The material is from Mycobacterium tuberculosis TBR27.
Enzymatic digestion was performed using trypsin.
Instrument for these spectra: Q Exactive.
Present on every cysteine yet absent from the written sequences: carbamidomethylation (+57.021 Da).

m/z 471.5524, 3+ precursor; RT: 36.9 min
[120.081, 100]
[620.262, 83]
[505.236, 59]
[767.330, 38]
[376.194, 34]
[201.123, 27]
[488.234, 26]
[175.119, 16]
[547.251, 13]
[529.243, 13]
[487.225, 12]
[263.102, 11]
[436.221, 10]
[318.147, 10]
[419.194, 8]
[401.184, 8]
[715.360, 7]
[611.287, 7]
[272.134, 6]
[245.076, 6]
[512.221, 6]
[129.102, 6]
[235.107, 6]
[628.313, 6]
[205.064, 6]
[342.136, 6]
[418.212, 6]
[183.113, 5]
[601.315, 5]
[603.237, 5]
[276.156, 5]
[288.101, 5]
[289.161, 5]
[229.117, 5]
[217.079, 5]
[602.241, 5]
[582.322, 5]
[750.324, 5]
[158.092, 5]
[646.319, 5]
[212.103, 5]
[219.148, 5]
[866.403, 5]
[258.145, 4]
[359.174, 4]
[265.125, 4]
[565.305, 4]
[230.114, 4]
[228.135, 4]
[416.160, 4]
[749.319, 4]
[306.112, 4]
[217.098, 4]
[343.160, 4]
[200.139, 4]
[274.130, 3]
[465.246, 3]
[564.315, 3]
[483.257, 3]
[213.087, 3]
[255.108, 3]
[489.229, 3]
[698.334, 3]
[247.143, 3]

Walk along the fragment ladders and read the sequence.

The neutral mass of the precursor (m/z 471.5524, 3+) is 1411.635 Da.

y fragments, read from the C-terminus, starting with one water and one proton (19.018):
y1 175.119: +156.101 = R
y2 289.161: +114.042 = N
y3 376.194: +87.033 = S
y4 505.236: +129.042 = E
y5 620.262: +115.026 = D
y6 767.330: +147.068 = F
y7 866.403: +99.073 = V
Difference between MH+ and the last y ion: 546.24 = residues not identified by this step

b series read N-terminus first; origin at a proton (1.007):
b 318.147: +317.140 = a mass that would fit M + W
b 419.194: +101.047 = T
b 547.251: +128.057 = Q
b 646.319: +99.068 = V

From these steps alone: {317.140}TQVFDESNR.

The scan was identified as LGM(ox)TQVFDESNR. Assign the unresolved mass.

The gap of 317.140 is LGM(ox), calculated 317.141.
Calculated mass 1411.640 Da; observed 1411.635 Da.

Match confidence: 99%
Annotation: 120.081 imm(F), 620.262 y(5), 505.236 y(4), 767.330 y(6), 376.194 y(3), 175.119 y(1), 547.251 b(5), 529.243 b(5)-H2O, 487.225 y(4)-H2O, 263.102 internal-FD, 318.147 b(3), 419.194 b(4), 401.184 b(4)-H2O, 272.134 y(2)-NH3, 245.076 internal-DE, 235.107 internal-FD-CO, 628.313 b(6)-H2O, 205.064 internal-GM(ox), 603.237 y(5)-NH3, 288.101 internal-GM(ox)T-H2O, 289.161 y(2), 217.079 internal-ES, 582.322 b(6)-CH4SO, 158.092 y(1)-NH3, 646.319 b(6), 212.103 internal-TQ-H2O, 219.148 internal-VF-CO, 866.403 y(7), 230.114 internal-TQ, 228.135 internal-QV, 749.319 y(6)-H2O, 306.112 internal-GM(ox)T, 200.139 internal-QV-CO, 483.257 b(5)-CH4SO, 247.143 internal-VF